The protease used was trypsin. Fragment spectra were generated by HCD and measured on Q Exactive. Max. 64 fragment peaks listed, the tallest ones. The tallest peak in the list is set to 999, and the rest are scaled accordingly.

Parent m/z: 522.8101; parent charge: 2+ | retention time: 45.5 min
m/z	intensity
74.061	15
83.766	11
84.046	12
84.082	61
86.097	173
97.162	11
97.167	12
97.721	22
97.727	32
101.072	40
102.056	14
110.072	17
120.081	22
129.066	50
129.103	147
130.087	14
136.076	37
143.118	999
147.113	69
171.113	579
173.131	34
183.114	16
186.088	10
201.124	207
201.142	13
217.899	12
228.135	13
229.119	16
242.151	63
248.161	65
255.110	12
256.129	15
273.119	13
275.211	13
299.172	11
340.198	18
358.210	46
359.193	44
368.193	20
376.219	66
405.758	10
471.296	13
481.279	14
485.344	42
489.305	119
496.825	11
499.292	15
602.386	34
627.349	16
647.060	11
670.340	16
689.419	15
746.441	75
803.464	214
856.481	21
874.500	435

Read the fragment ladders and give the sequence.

The precursor, m/z 522.8101 with charge state 2+, has neutral mass 1043.606 Da.

Start at 19.018 (water plus a proton) and follow the y series from the C-terminus:
y1 147.113: +128.095 = K
y2 248.161: +101.048 = T
y3 376.219: +128.058 = Q
y4 489.305: +113.086 = L/I
y5 602.386: +113.081 = L/I
y6 689.419: +87.033 = S
y7 746.441: +57.022 = G
y8 803.464: +57.023 = G
y9 874.500: +71.036 = A
What remains between the final y ion and the whole peptide (MH+)? 170.11 = perhaps A + V, or G + L/I (order unknown)

b series (read from the N-terminus; start 1.007, a proton):
b2 171.113: +170.106 = perhaps A + V, or G + L/I (order unknown)
b3 242.151: +71.038 = A
b4 299.172: +57.021 = G

Reading, N- to C-terminus: {170.106}AGGSLLQTK (unresolved stretches are given as masses). I and L are not distinguished.

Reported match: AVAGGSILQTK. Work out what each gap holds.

170.106 Da is AV, whose residues add up to 170.106.
The whole peptide comes to 1043.598 Da, against 1043.606 measured.

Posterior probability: 99%
Peak identities: Imm-T at 74.061, Imm-Q-NH3 at 84.046, Imm-K-NH3 at 84.082, Imm-L/I at 86.097, Imm-Q at 101.072, int AG at 129.066, y1-H2O at 129.103, y1-NH3 at 130.087, a2 at 143.118, y1 at 147.113, b2 at 171.113, int SI-CO at 173.131, int SI-H2O at 183.114, int AGG at 186.088, int SI at 201.124, int VAG at 228.135, b3 at 242.151, y2 at 248.161, int AGGS at 273.119, b4 at 299.172, y3-H2O at 358.210, y3-NH3 at 359.193, y3 at 376.219, y4-H2O at 471.296, y4 at 489.305, y5 at 602.386, y6 at 689.419, y7 at 746.441, y8 at 803.464, y9 at 874.500